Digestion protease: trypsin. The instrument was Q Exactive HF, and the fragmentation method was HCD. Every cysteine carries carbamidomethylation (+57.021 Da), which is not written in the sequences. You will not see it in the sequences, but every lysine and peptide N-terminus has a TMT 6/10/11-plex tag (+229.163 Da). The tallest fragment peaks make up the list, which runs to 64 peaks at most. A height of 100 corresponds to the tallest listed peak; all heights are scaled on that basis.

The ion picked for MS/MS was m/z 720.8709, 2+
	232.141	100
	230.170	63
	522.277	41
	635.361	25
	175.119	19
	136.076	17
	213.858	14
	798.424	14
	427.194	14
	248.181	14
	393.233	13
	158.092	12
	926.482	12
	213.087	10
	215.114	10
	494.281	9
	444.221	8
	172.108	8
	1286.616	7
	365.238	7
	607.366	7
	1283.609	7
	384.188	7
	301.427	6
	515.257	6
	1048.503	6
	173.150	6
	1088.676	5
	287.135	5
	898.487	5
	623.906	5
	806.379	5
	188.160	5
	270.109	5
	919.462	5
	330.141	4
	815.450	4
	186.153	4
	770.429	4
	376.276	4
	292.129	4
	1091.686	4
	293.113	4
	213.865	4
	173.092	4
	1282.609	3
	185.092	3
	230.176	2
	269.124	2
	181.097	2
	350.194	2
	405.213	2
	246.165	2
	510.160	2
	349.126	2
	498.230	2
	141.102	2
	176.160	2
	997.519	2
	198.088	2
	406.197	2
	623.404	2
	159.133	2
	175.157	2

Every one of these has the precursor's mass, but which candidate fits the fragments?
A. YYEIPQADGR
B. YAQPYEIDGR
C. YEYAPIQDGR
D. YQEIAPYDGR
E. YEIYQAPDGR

The answer is E, YEIYQAPDGR. Matching b and y ions: 5 for A, 4 for B, 6 for C, 4 for D and 13 for E.

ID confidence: 0.99
Assignments: 136.076 = imm(Y), 158.092 = y1-NH3+, 175.119 = y1+, 185.092 = int(PD-CO), 213.087 = int(PD), 215.114 = y2-NH3+, 230.170 = intact tag, 232.141 = y2+, 270.109 = int(PDG), 292.129 = int(YQ), 330.141 = y3-NH3+, 365.238 = a1+, 393.233 = b1+, 405.213 = int(IYQ), 406.197 = int(EIY), 427.194 = y4-NH3+, 444.221 = y4+, 494.281 = a2+, 498.230 = y5-NH3+, 515.257 = y5+, 522.277 = b2+, 607.366 = a3+, 635.361 = b3+, 770.429 = a4+, 798.424 = b4+, 806.379 = y7+, 898.487 = a5+, 919.462 = y8+, 926.482 = b5+, 997.519 = b6+, 1048.503 = y9+